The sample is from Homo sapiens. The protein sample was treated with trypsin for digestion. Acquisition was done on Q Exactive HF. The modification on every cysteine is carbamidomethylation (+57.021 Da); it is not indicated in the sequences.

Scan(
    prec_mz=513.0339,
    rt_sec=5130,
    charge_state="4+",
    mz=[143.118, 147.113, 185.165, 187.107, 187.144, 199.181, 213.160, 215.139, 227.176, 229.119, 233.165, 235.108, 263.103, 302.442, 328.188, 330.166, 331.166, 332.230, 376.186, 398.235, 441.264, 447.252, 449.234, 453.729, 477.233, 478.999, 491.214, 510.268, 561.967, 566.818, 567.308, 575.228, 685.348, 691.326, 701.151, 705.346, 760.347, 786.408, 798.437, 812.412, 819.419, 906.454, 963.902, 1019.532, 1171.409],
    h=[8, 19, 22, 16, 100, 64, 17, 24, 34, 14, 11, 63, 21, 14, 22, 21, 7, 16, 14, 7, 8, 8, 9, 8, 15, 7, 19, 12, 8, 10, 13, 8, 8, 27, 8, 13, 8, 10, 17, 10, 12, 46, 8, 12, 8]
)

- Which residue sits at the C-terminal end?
  Lysine (K)

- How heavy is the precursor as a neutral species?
  A neutral mass of 2048.106 Da follows from (m/z − 1.00728) × 4.

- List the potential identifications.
  TLDFIDVLLLSKDEDGKK
Match confidence: 99%

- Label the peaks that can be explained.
  y1 147.113
int(VL-CO) 185.165
a2 187.144
int(LL-CO) 199.181
int(VL) 213.160
b2 215.139
int(LL) 227.176
int(LD) 229.119
int(DF-CO) 235.108
int(DF) 263.103
int(IDV) 328.188
b3 330.166
y3 332.230
int(LDF) 376.186
y4 447.252
y8^2+ 453.729
b4 477.233
int(DFID) 491.214
y9^2+ 510.268
y10^2+ 566.818
y6 691.326
b6 705.346
b7-H2O 786.408
y7 819.419
y8 906.454
y9 1019.532